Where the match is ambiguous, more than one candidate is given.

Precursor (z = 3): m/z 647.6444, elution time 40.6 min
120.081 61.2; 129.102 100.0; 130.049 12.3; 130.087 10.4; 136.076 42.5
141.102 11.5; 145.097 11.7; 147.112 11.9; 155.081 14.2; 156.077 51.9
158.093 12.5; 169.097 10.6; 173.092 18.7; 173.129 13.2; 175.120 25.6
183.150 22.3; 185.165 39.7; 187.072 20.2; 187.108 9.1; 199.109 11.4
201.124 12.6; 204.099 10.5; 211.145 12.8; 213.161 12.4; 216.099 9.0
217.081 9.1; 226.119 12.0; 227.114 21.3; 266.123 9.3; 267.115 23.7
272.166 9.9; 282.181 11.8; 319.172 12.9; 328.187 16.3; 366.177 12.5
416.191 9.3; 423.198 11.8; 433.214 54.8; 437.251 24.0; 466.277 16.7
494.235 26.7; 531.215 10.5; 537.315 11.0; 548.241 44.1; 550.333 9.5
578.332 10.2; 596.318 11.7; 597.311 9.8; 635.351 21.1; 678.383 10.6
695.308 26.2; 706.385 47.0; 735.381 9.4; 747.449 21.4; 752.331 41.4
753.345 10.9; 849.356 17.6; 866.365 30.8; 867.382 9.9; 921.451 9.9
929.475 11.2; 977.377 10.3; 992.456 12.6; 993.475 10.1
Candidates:
- VIDLHGAPGSQNGFDNSGR, 0.99
Modified residues: none
Elemental formula: C81H125N27O29
Theoretical neutral mass: 1939.9137 Da
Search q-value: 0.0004
Measured neutral mass: 1939.911 Da
Specificity: one end was not made by the enzyme
What each peak is:
ion	m/z
y1	175.120
y3	319.172
y4	433.214
y5	548.241
y6	695.308
y7	752.331
y8	866.365
b2	213.161
b3	328.187
b5	578.332
b6	635.351
b7	706.385
y1-NH3	158.093
y4-NH3	416.191
y5-NH3	531.215
y8-NH3	849.356
b10-H2O	929.475
a2	185.165
a5	550.333
int. AP-CO	141.102
int. PG	155.081
int. AP	169.097
int. SQ	216.099
int. GAP	226.119
int. HGA	266.123
int. DLH	366.177
int. DLHG	423.198
Imm-F	120.081

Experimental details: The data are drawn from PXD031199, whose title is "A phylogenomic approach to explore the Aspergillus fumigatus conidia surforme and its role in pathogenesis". The sample: material: conidial surface peptides (trypsin shaving); medium: potato dextrose agar. Proteins were cut into peptides with trypsin. Measurements were performed with Q Exactive HF as the instrument.